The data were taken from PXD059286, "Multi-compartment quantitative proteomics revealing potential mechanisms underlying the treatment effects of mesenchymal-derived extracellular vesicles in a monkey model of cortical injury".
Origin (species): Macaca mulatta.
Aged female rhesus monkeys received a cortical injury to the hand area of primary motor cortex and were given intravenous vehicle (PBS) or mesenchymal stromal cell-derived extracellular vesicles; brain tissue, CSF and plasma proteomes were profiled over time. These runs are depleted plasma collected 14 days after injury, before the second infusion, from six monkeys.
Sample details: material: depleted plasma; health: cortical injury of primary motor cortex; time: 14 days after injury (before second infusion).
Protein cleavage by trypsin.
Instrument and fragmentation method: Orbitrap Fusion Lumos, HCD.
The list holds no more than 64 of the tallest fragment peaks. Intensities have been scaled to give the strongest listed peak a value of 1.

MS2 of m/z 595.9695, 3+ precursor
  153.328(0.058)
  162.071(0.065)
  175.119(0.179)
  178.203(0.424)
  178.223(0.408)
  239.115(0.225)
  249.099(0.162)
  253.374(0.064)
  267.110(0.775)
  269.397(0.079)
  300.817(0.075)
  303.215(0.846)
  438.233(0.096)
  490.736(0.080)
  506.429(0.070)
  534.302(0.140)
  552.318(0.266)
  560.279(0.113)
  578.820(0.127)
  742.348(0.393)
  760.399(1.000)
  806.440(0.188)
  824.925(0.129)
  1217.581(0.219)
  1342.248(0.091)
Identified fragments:
* 175.119 = y1 +R
* 303.215 = y2 +K
* 578.820 = y10^2
* 760.399 = y13^2 +PHE
* 824.925 = y14^2 +E
* 267.110 = b2 +HE
* 742.348 = b13^2
* 249.099 = b2-H2O
* 239.115 = a2
* 438.233 = internal PPDK
Leading candidate: HEPHEHGRPPPPDKR
Reliability: fairly high
Molecular formula: C77H116N28O22
Theoretical neutral mass: 1784.8819 Da
Precursor mass error: +2.7 ppm
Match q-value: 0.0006
Specificity: one end was not made by the enzyme
Residues the ladder does not order: P3-E5, H6-D13